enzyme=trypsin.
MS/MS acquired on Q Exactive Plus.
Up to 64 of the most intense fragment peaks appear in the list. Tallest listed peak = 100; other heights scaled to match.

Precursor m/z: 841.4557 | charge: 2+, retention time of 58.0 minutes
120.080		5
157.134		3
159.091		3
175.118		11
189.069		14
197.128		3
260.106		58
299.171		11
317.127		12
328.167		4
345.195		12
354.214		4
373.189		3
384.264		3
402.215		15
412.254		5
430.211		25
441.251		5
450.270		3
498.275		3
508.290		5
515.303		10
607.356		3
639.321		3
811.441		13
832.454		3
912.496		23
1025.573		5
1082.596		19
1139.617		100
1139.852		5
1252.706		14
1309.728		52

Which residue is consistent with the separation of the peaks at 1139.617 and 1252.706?
The residue mass of leucine or isoleucine (L/I) is 113.084, which matches the gap of 113.089.

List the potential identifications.
MGAIGLGGLTGFVYGLR (99%)

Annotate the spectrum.
120.080: imm. F, 175.118: y1, 189.069: b2, 260.106: b3, 299.171: int GAIG, 345.195: a4, 373.189: b4, 402.215: a5, 430.211: b5, 508.290: y4, 607.356: y5, 639.321: b8-18, 811.441: y7, 832.454: precursor-18^2+, 912.496: y8, 1025.573: y9, 1082.596: y10, 1139.617: y11, 1252.706: y12, 1309.728: y13

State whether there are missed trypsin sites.
No missed cleavages.